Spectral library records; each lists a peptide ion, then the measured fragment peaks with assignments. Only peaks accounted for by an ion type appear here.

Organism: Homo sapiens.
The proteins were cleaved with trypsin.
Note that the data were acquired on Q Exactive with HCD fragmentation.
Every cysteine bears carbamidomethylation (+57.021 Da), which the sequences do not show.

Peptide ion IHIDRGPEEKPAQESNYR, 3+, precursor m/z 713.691
110.071 ... 11 = immonium H
141.102 ... 5 = internal PA-CO
169.097 ... 4 = internal PA
175.119 ... 5 = y(1)
223.155 ... 13 = a(2)
240.134 ... 6 = b(4)(2+)
251.150 ... 45 = b(2)
297.155 ... 3 = internal PAQ
364.234 ... 7 = b(3)
459.743 ... 3 = b(8)(2+)
474.214 ... 3 = y(8)-NH3(2+)
479.260 ... 4 = b(4)
482.727 ... 41 = y(8)(2+)
524.264 ... 5 = b(9)(2+)
539.257 ... 12 = y(4)
546.775 ... 7 = y(9)(2+)
579.302 ... 4 = b(10)-H2O(2+)
588.312 ... 20 = b(10)(2+)
635.360 ... 3 = b(5)
636.837 ... 6 = b(11)(2+)
668.295 ... 11 = y(5)
672.355 ... 3 = b(12)(2+)
675.995 ... 27 = y(17)(3+)
707.686 ... 5 = precursor-H2O(3+)
708.017 ... 8 = precursor-NH3(3+)
796.356 ... 23 = y(6)
830.904 ... 10 = y(14)(2+)
867.394 ... 24 = y(7)
879.906 ... 3 = y(15)-NH3(2+)
888.416 ... 11 = y(15)(2+)
918.479 ... 11 = b(8)
936.448 ... 7 = y(16)-NH3(2+)
944.959 ... 53 = y(16)(2+)
947.422 ... 4 = y(8)-NH3
964.446 ... 100 = y(8)
1013.491 ... 4 = y(17)(2+)
1013.988 ... 6 = y(17)(2+) M+1
1019.524 ... 3 = a(9)
1047.520 ... 17 = b(9)
1092.540 ... 4 = y(9)
1175.614 ... 34 = b(10)
1221.593 ... 3 = y(10)
Reliability: confident

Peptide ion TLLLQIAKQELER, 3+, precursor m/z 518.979
101.071 ... 18 = immonium Q
175.119 ... 11 = y(1)
187.144 ... 100 = a(2)
197.128 ... 5 = b(2)-H2O
214.155 ... 5 = internal LQ-CO
215.139 ... 33 = b(2)
242.150 ... 13 = internal LQ
304.162 ... 3 = y(2)
310.212 ... 5 = b(3)-H2O
328.223 ... 6 = b(3)
355.234 ... 16 = internal LLQ
417.245 ... 5 = y(3)
437.243 ... 4 = y(7)(2+)
468.318 ... 3 = internal LLLQ
493.784 ... 7 = y(8)(2+)
546.287 ... 7 = y(4)
548.808 ... 14 = y(9)-H2O(2+)
549.304 ... 18 = y(9)-NH3(2+)
557.814 ... 12 = y(9)(2+)
614.355 ... 22 = y(10)(2+)
657.319 ... 3 = y(5)-NH3
662.385 ... 3 = y(11)-NH3(2+)
670.897 ... 40 = y(11)(2+)
674.346 ... 17 = y(5)
727.440 ... 4 = y(12)(2+)
802.440 ... 19 = y(6)
873.477 ... 49 = y(7)
986.562 ... 30 = y(8)
1097.597 ... 3 = y(9)-NH3
1114.619 ... 13 = y(9)
Reliability: confident

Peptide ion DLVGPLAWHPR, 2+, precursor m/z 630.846
110.071 ... 9 = immonium H
127.087 ... 5 = internal GP-CO
155.081 ... 8 = internal GP
175.119 ... 8 = y(1)
183.149 ... 9 = internal PL-CO
201.123 ... 54 = a(2)
211.144 ... 6 = internal PL
229.118 ... 54 = b(2)
254.150 ... 2 = internal VGP
268.165 ... 5 = internal GPL
272.172 ... 30 = y(2)
282.181 ... 3 = internal PLA
328.186 ... 5 = b(3)
339.203 ... 5 = internal GPLA
357.213 ... 2 = a(4)
385.209 ... 3 = b(4)
409.230 ... 16 = y(3)
438.745 ... 21 = y(7)(2+)
467.256 ... 24 = y(8)(2+)
516.790 ... 7 = y(9)(2+)
595.309 ... 31 = y(4)
666.345 ... 33 = y(5)
779.430 ... 14 = y(6)
876.483 ... 43 = y(7)
916.478 ... 4 = y(8)-NH3
933.504 ... 100 = y(8)
1032.573 ... 21 = y(9)
Reliability: confident

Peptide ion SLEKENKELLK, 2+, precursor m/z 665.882
129.102 ... 100 = y(1)-H2O
130.086 ... 27 = y(1)-NH3
147.113 ... 59 = y(1)
173.128 ... 78 = a(2)
201.123 ... 40 = b(2)
260.197 ... 25 = y(2)
330.165 ... 9 = b(3)
373.280 ... 12 = y(3)
501.303 ... 19 = y(8)(2+)
556.820 ... 15 = y(9)-H2O(2+)
565.823 ... 25 = y(9)(2+)
622.365 ... 8 = y(10)(2+)
657.370 ... 12 = precursor-NH3(2+)
744.460 ... 12 = y(6)
855.490 ... 17 = y(7)-H2O
873.501 ... 38 = y(7)
958.481 ... 8 = b(8)
1001.597 ... 29 = y(8)
1071.568 ... 16 = b(9)
1112.627 ... 8 = y(9)-H2O
1184.652 ... 20 = b(10)
Reliability: confident

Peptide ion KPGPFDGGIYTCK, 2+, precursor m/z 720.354
101.108 ... 10 = a(1)
127.086 ... 8 = internal PG-CO
129.102 ... 88 = y(1)-H2O
130.086 ... 22 = y(1)-NH3
133.043 ... 26 = immonium C(cam)
136.076 ... 41 = immonium Y
147.113 ... 51 = y(1)
155.081 ... 18 = internal PG
209.128 ... 19 = b(2)-NH3
226.155 ... 58 = b(2)
262.086 ... 16 = internal TC
265.166 ... 14 = b(3)-H2O
283.176 ... 11 = b(3)
289.133 ... 18 = y(2)-H2O
290.117 ... 11 = y(2)-NH3
307.143 ... 100 = y(2)
360.155 ... 11 = internal PFD
408.191 ... 56 = y(3)
514.230 ... 26 = internal PGPFD
553.243 ... 13 = y(4)-H2O
571.253 ... 37 = y(4)
579.267 ... 25 = y(10)(2+)
607.776 ... 10 = y(11)(2+)
642.323 ... 22 = b(6)
656.304 ... 57 = y(12)(2+)
711.346 ... 39 = precursor-H2O(2+)
711.845 ... 51 = precursor-NH3(2+)
741.357 ... 24 = y(6)
756.363 ... 13 = b(8)
798.379 ... 57 = y(7)
841.456 ... 12 = a(9)
869.451 ... 52 = b(9)
913.405 ... 29 = y(8)
1004.517 ... 9 = a(10)
1032.513 ... 44 = b(10)
1060.474 ... 19 = y(9)
1115.549 ... 21 = b(11)-H2O
1133.560 ... 35 = b(11)
1157.527 ... 32 = y(10)
1214.549 ... 67 = y(11)
1293.592 ... 18 = b(12)
1311.604 ... 51 = y(12)
Reliability: confident